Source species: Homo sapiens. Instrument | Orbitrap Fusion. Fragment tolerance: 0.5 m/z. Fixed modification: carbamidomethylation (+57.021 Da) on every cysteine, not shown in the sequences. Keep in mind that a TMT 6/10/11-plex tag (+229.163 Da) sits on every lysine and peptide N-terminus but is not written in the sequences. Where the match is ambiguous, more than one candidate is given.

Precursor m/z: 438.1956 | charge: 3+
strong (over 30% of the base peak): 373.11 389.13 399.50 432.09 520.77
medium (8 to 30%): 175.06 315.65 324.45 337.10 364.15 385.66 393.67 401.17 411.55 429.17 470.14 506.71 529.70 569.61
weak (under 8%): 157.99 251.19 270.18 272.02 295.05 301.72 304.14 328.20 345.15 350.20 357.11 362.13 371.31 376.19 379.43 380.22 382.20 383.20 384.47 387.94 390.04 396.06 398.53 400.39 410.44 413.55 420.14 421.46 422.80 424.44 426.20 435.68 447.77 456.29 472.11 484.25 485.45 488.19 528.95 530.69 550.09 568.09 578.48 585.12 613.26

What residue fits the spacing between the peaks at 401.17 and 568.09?
The residue matching the gap of 166.92 is serine (S) with phosphorylation, residue mass 167.00.

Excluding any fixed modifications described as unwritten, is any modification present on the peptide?
Yes, the peptide carries phosphorylation on S5.

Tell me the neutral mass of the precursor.
Multiplying (m/z − 1.00728) by 3 gives a neutral mass of 1311.565 Da.

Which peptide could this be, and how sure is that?
DREDS(+79.97)PER
Reliability: almost certain, 99%

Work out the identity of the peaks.
175.06 = y1 | 304.14 = y2 | 315.65 = b3++ | 345.15 = b1 | 364.15 = b4-H2O++ | 373.11 = b4++ | 401.17 = y3 | 432.09 = precursor-H2O+++ | 456.29 = b6-H3PO4++ | 470.14 = y4-H3PO4 | 520.77 = b7-H3PO4++ | 568.09 = y4 | 569.61 = b7++

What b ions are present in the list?
b1, b3, b4 and b7.

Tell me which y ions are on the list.
y1, y2, y3 and y4.